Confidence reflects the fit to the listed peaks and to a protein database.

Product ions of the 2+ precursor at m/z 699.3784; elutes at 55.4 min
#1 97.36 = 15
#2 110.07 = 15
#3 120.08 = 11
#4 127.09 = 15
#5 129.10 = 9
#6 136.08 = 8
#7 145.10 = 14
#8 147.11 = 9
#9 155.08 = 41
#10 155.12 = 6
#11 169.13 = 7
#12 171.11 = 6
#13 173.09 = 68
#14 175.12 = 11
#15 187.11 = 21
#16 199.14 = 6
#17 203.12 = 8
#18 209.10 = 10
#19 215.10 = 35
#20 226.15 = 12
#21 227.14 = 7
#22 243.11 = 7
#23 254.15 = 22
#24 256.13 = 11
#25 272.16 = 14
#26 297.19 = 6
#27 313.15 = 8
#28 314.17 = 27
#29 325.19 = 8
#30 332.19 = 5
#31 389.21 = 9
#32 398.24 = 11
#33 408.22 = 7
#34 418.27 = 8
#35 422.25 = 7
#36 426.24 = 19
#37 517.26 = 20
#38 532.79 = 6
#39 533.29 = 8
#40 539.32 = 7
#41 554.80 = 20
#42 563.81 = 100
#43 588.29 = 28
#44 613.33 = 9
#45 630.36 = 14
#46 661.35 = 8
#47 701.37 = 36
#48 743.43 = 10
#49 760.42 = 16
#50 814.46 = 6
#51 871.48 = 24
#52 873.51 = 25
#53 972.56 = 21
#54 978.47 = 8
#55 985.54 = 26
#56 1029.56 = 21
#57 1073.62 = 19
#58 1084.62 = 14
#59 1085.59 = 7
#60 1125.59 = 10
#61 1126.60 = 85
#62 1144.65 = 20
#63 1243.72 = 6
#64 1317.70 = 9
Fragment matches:
563.81 y12^2
1126.60 y12
173.09 b2
155.08 b2-H2O
701.37 y7
588.29 y6
871.48 y9
254.15 b3-H2O
1029.56 y11
517.26 y5
554.80 y12-H2O^2
426.24 b5
272.16 b3
145.10 a2
175.12 y1
256.13 int. PGT
398.24 a5
613.33 y13^2
313.15 int. PGTG
325.19 int. AVPG
408.22 b5-H2O
539.32 int. PGTGII
814.46 y8
171.11 int. AV
Sequence: TAVPGTGIIAGGPMR 0.99
Modifications: none
Elemental formula: C60H104N18O18S
Theoretical neutral mass: 1396.7497 Da
Bond coverage: 10 of 14
Species: Paracoccus denitrificans
Observed mass: 1396.742 Da
Residues whose order the peaks leave open: T1-A2, G11-M14

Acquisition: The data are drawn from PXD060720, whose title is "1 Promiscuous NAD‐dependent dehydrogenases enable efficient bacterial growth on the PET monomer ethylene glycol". Organism of origin: Paracoccus denitrificans SD1. Sample details: material: cells. Enzyme used for proteolysis: trypsin. Spectra were acquired by HCD fragmentation; the instrument was Orbitrap Exploris 480.